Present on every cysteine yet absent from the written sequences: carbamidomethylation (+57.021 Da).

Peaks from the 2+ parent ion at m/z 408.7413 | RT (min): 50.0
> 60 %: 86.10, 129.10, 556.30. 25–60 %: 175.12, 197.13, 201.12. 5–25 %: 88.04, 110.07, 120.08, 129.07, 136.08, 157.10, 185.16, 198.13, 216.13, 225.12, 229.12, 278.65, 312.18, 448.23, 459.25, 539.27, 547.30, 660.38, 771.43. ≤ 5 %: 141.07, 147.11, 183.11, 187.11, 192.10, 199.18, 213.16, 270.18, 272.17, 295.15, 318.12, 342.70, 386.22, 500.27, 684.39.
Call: GVIVLCR
Reliability: fairly confident, 90%
Calculated monoisotopic mass: 815.4687 Da | Intensity explained: 48% | Backbone bonds with an ion: 4 of 6 | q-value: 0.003 | Measured neutral mass: 815.468 Da
What each peak is:
mz,ion
175.12,y1
448.23,y3
547.30,y4
660.38,y5
157.10,b2
270.18,b3
318.12,y2-NH3
129.10,a2
185.16,int(VI-CO)
213.16,int(VI)
86.10,immonium L/I

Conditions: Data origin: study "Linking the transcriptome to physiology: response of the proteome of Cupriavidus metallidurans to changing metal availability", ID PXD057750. The biological material was derived from Cupriavidus metallidurans CH34. The sample: medium: Tris-buffered mineral salt medium with sodium gluconate. Protease for the digest: trypsin. MS instrument: Orbitrap Exploris 480 | fragmentation: HCD.